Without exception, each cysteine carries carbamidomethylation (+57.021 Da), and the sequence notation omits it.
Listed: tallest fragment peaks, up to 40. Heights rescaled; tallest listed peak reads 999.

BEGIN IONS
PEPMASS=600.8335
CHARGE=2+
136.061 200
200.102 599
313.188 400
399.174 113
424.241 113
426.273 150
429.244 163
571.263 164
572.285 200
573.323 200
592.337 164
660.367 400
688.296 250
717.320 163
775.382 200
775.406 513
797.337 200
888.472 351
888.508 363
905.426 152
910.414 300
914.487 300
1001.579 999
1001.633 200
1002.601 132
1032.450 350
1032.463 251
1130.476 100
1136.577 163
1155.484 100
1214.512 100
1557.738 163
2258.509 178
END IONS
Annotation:
m/z 660.367: y6
m/z 775.406: y7 +D
m/z 888.472: y8 +L
m/z 1001.579: y9 +L
m/z 200.102: b2 +AQ
m/z 313.188: b3 +L
m/z 426.273: b4 +L
Top candidate: AQLLDSDGLLR
ID confidence: 90%
Modified residues: none; Calculated mass: 1199.6510 Da; Cleavages seen: 4 of 10; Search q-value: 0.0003; Protein: Intermembrane phospholipid transport system lipoprotein MlaA (mlaA, P76506); Protein positions: 194-204; Organism: Escherichia coli; Measured neutral mass: 1199.652 Da; Order not shown by the fragments: A1-Q2, S6-R11

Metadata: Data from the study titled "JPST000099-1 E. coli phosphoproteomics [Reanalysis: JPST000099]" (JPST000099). Sampled organism(s): Escherichia coli. Sample details: extract: phosphopeptide enrichment. Peptides were produced with trypsin as the protease. The mass spectrometer was TripleTOF 5600.